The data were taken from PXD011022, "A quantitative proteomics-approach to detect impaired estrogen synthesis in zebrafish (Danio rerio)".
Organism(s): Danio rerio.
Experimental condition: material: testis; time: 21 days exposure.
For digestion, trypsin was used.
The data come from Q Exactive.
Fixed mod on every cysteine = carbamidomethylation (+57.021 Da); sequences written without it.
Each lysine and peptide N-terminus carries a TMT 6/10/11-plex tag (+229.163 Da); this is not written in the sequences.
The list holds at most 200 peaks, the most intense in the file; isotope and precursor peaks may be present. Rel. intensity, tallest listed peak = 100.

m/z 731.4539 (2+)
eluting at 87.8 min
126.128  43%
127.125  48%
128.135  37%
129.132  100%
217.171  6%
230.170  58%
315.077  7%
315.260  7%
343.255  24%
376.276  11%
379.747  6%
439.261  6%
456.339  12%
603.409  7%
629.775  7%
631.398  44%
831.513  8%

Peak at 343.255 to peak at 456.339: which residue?
gap=113.084; residue=leucine or isoleucine (L/I); residue mass=113.084

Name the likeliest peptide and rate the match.
1) ILFLDPTGK, firm, 99%

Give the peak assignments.
y1 = 376.276, y4 = 631.398, b1 = 343.255, b2 = 456.339, b3 = 603.409, b5 = 831.513, a1 = 315.260, intact tag = 230.170, reporter ion = 126.128, reporter ion = 127.125, reporter ion = 128.135, reporter ion = 129.132

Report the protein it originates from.
Thioredoxin domain-containing protein 12 (txndc12, Q503D8), residues 115 to 123.